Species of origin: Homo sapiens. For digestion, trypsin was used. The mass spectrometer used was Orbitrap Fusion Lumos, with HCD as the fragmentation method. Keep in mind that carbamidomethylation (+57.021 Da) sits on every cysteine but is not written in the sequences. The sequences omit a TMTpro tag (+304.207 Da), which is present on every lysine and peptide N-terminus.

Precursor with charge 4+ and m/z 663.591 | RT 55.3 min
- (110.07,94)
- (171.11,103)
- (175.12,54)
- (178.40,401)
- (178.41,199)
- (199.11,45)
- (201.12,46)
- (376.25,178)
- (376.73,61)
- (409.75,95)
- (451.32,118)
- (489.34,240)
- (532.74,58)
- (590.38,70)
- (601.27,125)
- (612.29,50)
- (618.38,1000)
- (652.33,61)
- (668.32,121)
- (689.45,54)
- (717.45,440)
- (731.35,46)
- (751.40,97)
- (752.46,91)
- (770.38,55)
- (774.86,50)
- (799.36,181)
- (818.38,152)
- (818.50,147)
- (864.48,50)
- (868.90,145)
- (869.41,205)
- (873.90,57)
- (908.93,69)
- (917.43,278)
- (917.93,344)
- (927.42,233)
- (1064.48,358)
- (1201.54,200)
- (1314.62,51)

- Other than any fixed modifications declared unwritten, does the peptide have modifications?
  No reportable modification.

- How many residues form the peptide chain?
  20 residues.

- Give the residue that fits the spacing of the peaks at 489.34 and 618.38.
  The difference is 129.04, which corresponds to glutamate (E), residue mass 129.04.

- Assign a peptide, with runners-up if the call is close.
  {"ALEVTPTSSFLHHQMGLCYR": 0.99}

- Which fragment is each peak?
  110.07: Imm-H, 171.11: int. GL, 175.12: y1, 199.11: int. TP, 201.12: int. VT, 376.25: b1, 489.34: b2, 532.74: y8²⁺, 590.38: a3, 601.27: y9²⁺, 618.38: b3, 668.32: y5, 689.45: a4, 717.45: b4, 731.35: y11²⁺, 774.86: y12²⁺, 799.36: y6, 818.38: y13²⁺, 818.50: b5, 868.90: y14²⁺, 869.41: y14²⁺ isotope, 908.93: y15-NH3²⁺, 917.43: y15²⁺, 917.93: y15²⁺ isotope, 927.42: y7, 1064.48: y8, 1201.54: y9, 1314.62: y10

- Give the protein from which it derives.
  Interferon-induced protein with tetratricopeptide repeats 5 (IFIT5, Q13325), residues 275 to 294.

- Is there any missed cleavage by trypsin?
  There are none.

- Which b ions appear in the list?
  b1, b2, b3, b4 and b5.